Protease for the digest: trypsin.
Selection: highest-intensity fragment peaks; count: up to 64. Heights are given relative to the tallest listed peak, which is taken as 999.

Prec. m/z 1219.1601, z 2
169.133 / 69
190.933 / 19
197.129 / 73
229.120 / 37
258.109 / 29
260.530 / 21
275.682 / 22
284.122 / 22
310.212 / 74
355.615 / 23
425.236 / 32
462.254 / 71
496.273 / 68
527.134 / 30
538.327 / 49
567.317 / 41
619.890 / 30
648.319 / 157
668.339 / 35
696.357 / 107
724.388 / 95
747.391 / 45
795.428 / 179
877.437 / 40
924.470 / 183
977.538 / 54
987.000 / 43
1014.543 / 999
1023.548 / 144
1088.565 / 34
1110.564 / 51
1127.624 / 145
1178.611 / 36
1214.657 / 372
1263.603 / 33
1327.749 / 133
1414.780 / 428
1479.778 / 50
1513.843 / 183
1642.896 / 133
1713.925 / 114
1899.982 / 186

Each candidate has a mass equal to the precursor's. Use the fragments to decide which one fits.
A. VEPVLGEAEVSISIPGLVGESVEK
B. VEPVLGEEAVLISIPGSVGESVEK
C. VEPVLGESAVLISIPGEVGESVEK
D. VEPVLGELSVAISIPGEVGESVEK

The answer is VEPVLGEAEVSISIPGLVGESVEK, option A.

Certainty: 99%
Assignments: 169.13 (internal PV-CO); 197.13 (internal PV); 229.12 (b2); 258.11 (internal GEA); 310.21 (internal PVL); 425.24 (b4); 462.25 (y4); 496.27 (internal PVLGE); 538.33 (b5); 567.32 (internal PVLGEA); 648.32 (y6); 724.39 (b7); 747.39 (y7); 795.43 (b8); 924.47 (b9); 1014.54 (y10); 1023.55 (b10); 1110.56 (b11); 1127.62 (y11); 1214.66 (y12); 1327.75 (y13); 1414.78 (y14); 1513.84 (y15); 1642.90 (y16); 1713.93 (y17); 1899.98 (y19)